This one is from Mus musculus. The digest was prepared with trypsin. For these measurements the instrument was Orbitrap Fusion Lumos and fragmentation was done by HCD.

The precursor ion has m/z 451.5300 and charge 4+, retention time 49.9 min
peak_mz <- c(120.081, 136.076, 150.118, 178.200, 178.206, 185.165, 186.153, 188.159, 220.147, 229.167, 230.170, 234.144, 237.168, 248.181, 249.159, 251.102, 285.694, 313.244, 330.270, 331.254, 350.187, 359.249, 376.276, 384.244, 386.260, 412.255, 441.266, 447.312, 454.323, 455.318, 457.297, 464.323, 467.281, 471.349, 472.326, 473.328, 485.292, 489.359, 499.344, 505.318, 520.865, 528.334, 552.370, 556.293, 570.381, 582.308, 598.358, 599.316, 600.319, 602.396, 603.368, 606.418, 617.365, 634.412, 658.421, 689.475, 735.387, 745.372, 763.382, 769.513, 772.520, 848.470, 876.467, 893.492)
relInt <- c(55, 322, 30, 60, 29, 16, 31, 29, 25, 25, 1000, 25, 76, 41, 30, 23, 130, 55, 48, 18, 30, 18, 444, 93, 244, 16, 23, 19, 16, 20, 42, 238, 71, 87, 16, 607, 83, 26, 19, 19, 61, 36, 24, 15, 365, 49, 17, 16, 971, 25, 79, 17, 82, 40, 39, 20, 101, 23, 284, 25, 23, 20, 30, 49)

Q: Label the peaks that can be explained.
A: 376.276 is y1 +K(tmt) | 473.328 is y2 +P | 237.168 is y2(2+) | 570.381 is y3 +P | 285.694 is y3(2+) | 464.323 is y4(2+) +K(tmt) | 520.865 is y5(2+) +L | 602.396 is y6(2+) +Y | 384.244 is b2 +(tmt)-PG | 485.292 is b3 +T | 600.319 is b4 +D | 763.382 is b5 +Y | 876.467 is b6 +L | 617.365 is b7(2+) +K(tmt) | 359.249 is y1-NH3 | 455.318 is y2-H2O | 552.370 is y3-H2O | 467.281 is b3-H2O | 582.308 is b4-H2O | 745.372 is b5-H2O | 457.297 is a3 | 735.387 is a5 | 848.470 is a6 | 471.349 is int. LK(tmt) | 634.412 is int. YLK(tmt) | 136.076 is Y immonium | 230.170 is whole tag

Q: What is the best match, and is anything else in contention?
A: (tmt)-PGTDYLK(tmt)PPK(tmt)
Estimated confidence: 99%
Runners-up: nothing close

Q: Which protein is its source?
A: Arginase-1 (Arg1, Q61176), residues 314 to 323.

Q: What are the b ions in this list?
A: b2, b3, b4, b5, b6 and b7.

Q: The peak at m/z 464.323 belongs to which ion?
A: That peak, m/z 464.323, is y4(2+): the last 4 residues (KPPK), charge 2+.